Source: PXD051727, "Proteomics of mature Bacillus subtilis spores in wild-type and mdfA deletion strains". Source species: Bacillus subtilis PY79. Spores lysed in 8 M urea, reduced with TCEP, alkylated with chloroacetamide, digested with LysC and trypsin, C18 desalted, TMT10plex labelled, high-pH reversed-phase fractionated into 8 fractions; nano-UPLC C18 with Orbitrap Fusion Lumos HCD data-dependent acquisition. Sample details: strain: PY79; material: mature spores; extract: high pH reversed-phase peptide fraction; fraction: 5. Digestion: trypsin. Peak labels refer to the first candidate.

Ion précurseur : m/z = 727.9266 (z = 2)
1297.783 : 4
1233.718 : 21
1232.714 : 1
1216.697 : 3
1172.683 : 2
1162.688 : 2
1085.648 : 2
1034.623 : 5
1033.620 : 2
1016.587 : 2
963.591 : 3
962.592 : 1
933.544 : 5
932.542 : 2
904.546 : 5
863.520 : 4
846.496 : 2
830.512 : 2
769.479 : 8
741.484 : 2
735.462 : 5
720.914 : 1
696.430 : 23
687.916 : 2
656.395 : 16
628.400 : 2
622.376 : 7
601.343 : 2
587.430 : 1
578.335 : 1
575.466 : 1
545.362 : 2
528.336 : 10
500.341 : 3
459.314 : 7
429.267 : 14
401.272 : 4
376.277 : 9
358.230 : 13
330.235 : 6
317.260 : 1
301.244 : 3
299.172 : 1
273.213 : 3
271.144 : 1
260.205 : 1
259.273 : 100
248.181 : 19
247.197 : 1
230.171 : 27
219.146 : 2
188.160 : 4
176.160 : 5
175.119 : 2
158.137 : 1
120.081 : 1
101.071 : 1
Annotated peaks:
  101.071 Q immonium
  230.171 intact tag
  299.172 internal AVQ
  330.235 a1
  358.230 b1
  376.277 y1
  401.272 a2
  429.267 b2
  459.314 y2-CH4SO
  500.341 a3
  528.336 b3
  622.376 y3-CH4SO
  628.400 a4
  656.395 b4
  735.462 y4-CH4SO
  741.484 a5
  769.479 b5
  863.520 y5-CH4SO
  904.546 a6
  932.542 b6
  962.592 y6-CH4SO
Peptide call: [TMT6plex]-QAVQLYM[Oxidation]K[TMT6plex] [very strong, 99%]
Mods: a TMT 6/10/11-plex tag on the N-terminus, oxidation on M7 and a TMT 6/10/11-plex tag on K8 | Monoisotopic mass: 1453.8369 Da | Backbone bonds with an ion: 7 of 7 | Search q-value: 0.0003 | Protein: Probable N-acetyl-LL-diaminopimelate aminotransferase (dapX, P16524) | Position in protein: 72-79 | Organism: Bacillus subtilis | Neutral mass: 1453.839 Da